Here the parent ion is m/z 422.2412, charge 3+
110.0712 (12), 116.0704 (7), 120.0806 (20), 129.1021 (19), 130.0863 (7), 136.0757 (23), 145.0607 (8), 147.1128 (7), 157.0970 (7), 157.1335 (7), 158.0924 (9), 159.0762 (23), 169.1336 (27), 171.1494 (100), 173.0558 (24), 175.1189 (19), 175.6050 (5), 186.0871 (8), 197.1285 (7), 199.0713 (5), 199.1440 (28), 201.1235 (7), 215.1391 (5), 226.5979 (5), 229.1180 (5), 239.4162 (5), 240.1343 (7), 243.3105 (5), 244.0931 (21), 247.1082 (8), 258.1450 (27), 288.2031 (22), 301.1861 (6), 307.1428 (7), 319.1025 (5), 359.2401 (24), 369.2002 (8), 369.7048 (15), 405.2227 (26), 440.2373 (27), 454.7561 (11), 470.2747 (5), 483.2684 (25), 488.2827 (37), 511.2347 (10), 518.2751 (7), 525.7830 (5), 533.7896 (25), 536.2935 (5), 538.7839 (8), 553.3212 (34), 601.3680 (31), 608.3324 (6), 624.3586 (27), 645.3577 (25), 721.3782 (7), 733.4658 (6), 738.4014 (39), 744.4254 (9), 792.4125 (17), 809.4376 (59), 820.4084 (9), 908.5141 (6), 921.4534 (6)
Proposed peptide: VVTGVANALAH[+57.0215]R (probable, 90%)
Chemical formula: C54H93N19O16
Monoisotopic mass: 1263.7048 Da
Error: -2.4 ppm
Backbone bonds with an ion: 10 of 11
Protein's organism: Bos taurus
Assignments: y1 = 175.12 | y2 = 369.20 | y3 = 440.24 | y4 = 553.32 | y5 = 624.36 | y6 = 738.40 | y6++ = 369.70 | y7 = 809.44 | y7++ = 405.22 | y8 = 908.51 | y8++ = 454.76 | y9++ = 483.27 | y10++ = 533.79 | b2 = 199.14 | y1-NH3 = 158.09 | y4-NH3 = 536.29 | y6-NH3 = 721.38 | y7-NH3 = 792.41 | a2 = 171.15 | int(GV-CO) = 129.10 | int(GV) = 157.10 | int(TG) = 159.08 | int(AN) = 186.09 | int(VT) = 201.12 | int(VTG-H2O) = 240.13 | int(VTG) = 258.15 | Imm-H = 110.07

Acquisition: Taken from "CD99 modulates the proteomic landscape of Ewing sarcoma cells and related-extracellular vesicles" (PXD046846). Sampled organism(s): Homo sapiens. Conditions of this sample: strain: TC-71; material: extracellular vesicles from cell culture medium; health: Ewing sarcoma; medium: IMDM with 10% vesicle-depleted fetal bovine serum; time: 24 h conditioning; extract: RIPA lysate, tryptic digest. Peptides were generated by digestion with trypsin. Analysis was carried out on Q Exactive.